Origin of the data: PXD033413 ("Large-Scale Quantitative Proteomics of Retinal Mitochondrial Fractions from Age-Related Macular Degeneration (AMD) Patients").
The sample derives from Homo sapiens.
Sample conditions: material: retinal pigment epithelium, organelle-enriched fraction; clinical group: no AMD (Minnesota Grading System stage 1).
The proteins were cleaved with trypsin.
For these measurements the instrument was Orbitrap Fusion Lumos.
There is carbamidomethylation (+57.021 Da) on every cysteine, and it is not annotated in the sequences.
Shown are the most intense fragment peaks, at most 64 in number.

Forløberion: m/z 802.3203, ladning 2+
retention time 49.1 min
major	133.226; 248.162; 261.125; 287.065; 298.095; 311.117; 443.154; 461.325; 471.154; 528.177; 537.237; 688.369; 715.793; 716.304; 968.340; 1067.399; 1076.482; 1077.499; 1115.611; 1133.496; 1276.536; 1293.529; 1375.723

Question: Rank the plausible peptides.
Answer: [Acetyl]-MHCGPPDMVCETK [confident, 99%]

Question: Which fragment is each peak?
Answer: y10 1133.496, b2 311.117, y9 1076.482, y11 1293.529, y4 537.237, y12 2+ 715.793, b3 471.154, b4 528.177, HC internal 298.095, b9 1067.399, y2 248.162, b8 968.340, a3 443.154

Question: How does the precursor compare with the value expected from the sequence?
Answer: A theoretical m/z of 802.3222 puts the error at -2.4 ppm.